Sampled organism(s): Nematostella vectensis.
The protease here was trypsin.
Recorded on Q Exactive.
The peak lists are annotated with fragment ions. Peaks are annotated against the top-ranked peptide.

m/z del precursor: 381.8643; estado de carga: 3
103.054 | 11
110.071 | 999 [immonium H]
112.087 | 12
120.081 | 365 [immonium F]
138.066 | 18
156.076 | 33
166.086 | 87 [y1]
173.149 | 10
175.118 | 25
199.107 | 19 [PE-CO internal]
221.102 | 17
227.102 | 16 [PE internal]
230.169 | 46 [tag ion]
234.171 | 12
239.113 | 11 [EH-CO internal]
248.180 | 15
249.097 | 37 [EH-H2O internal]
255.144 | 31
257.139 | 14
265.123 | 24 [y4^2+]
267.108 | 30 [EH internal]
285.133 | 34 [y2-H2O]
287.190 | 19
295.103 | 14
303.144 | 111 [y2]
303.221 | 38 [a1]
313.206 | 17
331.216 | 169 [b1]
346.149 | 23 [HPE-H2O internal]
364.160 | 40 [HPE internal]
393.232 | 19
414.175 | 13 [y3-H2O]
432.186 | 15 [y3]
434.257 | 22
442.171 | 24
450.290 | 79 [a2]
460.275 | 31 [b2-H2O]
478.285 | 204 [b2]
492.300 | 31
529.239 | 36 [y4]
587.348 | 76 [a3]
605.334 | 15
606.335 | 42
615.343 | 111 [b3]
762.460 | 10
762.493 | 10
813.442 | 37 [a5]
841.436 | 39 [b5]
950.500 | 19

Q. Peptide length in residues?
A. 7 residues.

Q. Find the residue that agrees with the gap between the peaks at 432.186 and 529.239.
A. Observed 97.053, residue mass 97.053, matched to proline (P).

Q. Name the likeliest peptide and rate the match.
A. (tmt)-TFHPEHF (0.99)

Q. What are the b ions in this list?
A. b1, b2, b3 and b5.

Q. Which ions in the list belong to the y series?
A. y1, y2, y3 and y4.

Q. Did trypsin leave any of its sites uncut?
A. Count: 0.